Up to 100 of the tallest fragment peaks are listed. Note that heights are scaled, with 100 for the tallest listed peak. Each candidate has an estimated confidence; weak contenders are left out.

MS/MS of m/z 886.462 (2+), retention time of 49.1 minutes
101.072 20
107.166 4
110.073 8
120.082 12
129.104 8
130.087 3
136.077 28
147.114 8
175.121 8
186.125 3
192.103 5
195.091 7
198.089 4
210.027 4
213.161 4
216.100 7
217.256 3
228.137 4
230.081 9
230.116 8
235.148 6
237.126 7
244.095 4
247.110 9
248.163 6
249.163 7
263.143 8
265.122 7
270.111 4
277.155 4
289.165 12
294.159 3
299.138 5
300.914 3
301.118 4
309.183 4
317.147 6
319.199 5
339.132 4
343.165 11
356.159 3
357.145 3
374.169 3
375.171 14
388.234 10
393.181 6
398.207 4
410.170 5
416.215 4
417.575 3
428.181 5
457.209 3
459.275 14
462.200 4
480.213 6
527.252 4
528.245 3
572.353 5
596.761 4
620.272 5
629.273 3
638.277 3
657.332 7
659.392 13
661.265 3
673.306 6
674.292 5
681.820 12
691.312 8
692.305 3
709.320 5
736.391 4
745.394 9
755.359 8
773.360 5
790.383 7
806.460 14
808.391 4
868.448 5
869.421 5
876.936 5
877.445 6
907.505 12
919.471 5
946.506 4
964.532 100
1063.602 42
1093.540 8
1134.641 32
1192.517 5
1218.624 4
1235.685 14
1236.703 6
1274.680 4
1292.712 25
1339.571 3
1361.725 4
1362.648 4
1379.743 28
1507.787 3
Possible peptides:
* YTQSGTAVGTFSLAVNR: 99%
Elemental formula: C77H122N22O26
Calculated mass: 1770.8901 Da
Explained intensity: 66%
Labelled peaks:
101.072: imm(Q)
120.082: imm(F)
136.077: imm(Y)
175.121: y1
198.089: int QS-H2O
216.100: int QS
228.137: int AVG
230.116: int TQ
237.126: a2
247.110: b2-H2O
265.122: b2
289.165: y2
299.138: int TQS-H2O
317.147: int TQS
374.169: int TQSG
375.171: b3-H2O
388.234: y3
393.181: b3
459.275: y4
462.200: b4-H2O
480.213: b4
572.353: y5
620.272: b6-H2O
638.277: b6
659.392: y6
691.312: b7-H2O
692.305: b7-NH3
709.320: b7
745.394: y15-H2O++
790.383: b8-H2O
806.460: y7
808.391: b8
877.445: parent-H2O++
907.505: y8
946.506: y9-H2O
964.532: y9
1063.602: y10
1134.641: y11
1235.685: y12
1274.680: y13-H2O
1292.712: y13
1361.725: y14-H2O
1379.743: y14
1507.787: y15

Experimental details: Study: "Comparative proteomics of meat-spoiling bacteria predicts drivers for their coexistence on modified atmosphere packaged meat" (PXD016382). The sample: material: bacterial cells; medium: meat simulation medium; time: exponential growth phase. The digest was prepared with trypsin. How were the spectra acquired? On Q Exactive HF-X, using HCD.